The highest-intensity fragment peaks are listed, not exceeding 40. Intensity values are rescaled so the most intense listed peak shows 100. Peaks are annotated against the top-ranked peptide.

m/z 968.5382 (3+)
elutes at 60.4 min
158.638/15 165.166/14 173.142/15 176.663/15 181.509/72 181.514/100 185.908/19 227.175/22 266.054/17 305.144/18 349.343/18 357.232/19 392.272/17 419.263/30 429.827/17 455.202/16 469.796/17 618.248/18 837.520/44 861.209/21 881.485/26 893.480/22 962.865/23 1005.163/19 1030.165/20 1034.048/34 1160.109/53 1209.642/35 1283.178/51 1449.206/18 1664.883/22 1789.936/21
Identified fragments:
- 837.520: y7+
- 419.263: y7++
- 881.485: y17++
- 227.175: b2+
- 1034.048: b20++
- 962.865: p-NH3+++
Putative peptide: LLLFVDDVNLPARDAASGAQPPIELLR [weak]

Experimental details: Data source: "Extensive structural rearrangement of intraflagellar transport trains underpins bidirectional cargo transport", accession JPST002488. The biological material was derived from Chlamydomonas reinhardtii. Sample details: strain: CC-4422 (dhc1b-3, mt+); genotype: dhc1b-3 temperature-sensitive dynein-2 heavy chain mutant; material: cilia; treatment: 34 °C for 10 hours, in situ DSSO cross-linking; medium: Tris-acetate-phosphate (TAP); extract: DSSO cross-linked peptides, size exclusion chromatography fraction; fraction: SEC A4. The protease used was trypsin. Which instrument? Orbitrap Eclipse.